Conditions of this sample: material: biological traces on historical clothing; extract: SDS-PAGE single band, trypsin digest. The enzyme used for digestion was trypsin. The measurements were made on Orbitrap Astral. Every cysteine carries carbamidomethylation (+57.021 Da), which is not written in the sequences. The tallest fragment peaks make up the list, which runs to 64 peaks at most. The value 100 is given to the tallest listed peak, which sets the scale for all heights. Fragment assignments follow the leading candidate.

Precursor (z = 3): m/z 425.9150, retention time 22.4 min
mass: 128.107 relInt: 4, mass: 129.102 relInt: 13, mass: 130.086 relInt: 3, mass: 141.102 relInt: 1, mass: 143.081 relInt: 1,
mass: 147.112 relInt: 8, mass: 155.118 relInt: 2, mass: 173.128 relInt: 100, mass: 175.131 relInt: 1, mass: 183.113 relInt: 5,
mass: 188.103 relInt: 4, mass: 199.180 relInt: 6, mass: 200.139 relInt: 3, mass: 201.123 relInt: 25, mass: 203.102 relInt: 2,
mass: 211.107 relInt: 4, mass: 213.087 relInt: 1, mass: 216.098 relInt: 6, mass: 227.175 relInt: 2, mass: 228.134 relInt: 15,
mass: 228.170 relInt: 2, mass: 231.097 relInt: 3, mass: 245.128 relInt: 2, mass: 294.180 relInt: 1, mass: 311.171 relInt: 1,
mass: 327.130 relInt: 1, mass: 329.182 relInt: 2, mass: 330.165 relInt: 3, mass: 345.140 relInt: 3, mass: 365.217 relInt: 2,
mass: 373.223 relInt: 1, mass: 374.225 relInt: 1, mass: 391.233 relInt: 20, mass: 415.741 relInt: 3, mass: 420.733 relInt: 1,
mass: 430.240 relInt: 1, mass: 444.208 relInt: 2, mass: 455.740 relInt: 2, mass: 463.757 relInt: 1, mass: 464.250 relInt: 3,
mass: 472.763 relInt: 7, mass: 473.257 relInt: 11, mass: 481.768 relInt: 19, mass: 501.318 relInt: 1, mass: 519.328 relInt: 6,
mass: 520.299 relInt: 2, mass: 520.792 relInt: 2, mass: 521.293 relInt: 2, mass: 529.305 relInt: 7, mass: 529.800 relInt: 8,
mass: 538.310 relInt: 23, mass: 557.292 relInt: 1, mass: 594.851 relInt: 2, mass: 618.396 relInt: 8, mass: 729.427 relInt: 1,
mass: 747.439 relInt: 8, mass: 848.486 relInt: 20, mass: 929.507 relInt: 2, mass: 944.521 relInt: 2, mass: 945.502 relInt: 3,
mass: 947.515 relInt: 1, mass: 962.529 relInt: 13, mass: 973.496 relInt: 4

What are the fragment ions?
- y1, 147.112
- y2, 294.180
- y3, 391.233
- y4, 519.328
- y5, 618.396
- y6, 747.439
- y6²⁺, 374.225
- y7, 848.486
- y8, 962.529
- y8²⁺, 481.768
- y9²⁺, 538.310
- y10²⁺, 594.851
- b2, 201.123
- y1-H2O, 129.102
- y1-NH3, 130.086
- y3-H2O, 373.223
- y4-H2O, 501.318
- y6-H2O, 729.427
- y6-H2O²⁺, 365.217
- y7-H2O²⁺, 415.741
- y8-H2O, 944.521
- y8-NH3, 945.502
- y8-H2O²⁺, 472.763
- y8-NH3²⁺, 473.257
- y9-NH3²⁺, 529.800
- b2-H2O, 183.113
- a2, 173.128
- int. NT-CO, 188.103
- int. LI-CO, 199.180
- int. IN-CO, 200.139
- int. TE-CO, 203.102
- int. TE-H2O, 213.087
- int. NT, 216.098
- int. LI, 227.175
- int. IN, 228.134
- int. VK, 228.170
- int. TE, 231.097
- int. PF, 245.128
- int. INT-H2O, 311.171
- int. NTE-H2O, 327.130
- int. INT, 329.182
- int. TEV, 330.165
- int. NTE, 345.140
- int. NTEV, 444.208

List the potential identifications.
SLINTEVKPFK
ID confidence: 99%

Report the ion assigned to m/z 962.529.
At m/z 962.529: y8, corresponding to the last 8 residues (NTEVKPFK), charge 1+.